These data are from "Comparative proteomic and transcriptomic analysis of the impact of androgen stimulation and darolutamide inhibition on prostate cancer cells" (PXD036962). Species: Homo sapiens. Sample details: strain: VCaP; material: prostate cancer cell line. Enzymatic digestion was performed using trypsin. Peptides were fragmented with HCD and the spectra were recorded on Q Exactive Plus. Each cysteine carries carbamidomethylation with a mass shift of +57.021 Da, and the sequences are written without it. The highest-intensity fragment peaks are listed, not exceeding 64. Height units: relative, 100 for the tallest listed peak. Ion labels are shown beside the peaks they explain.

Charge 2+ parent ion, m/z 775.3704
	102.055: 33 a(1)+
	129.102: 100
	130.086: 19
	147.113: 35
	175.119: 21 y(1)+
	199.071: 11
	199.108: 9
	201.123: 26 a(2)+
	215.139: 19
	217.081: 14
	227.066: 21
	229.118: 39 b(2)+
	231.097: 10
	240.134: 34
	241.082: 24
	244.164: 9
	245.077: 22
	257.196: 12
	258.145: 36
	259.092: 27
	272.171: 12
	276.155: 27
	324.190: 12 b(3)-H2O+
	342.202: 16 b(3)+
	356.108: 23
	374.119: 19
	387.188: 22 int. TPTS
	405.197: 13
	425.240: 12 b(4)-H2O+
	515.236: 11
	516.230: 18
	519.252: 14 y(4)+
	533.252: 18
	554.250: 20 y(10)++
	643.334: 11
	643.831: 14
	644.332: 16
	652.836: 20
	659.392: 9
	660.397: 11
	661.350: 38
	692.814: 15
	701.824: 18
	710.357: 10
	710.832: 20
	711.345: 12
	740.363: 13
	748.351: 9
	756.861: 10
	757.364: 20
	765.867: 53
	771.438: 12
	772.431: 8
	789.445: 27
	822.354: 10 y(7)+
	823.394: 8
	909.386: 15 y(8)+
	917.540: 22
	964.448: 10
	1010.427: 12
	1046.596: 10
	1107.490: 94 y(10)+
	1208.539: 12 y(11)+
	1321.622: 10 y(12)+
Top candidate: EVLTPTSTSDNETR, probability 0.99
Molecular formula: C62H104N18O28
Calculated mass: 1548.7267 Da
Mass error: -0.3 ppm
Intensity explained: 27%
Bonds covered: 7 of 13
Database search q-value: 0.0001
From protein: Ubiquitin carboxyl-terminal hydrolase 34 (USP34, Q70CQ2)
Species: Homo sapiens
Observed mass: 1548.726 Da
Order taken from the database: E1-V2, P5-T6, T8-D10, N11-T13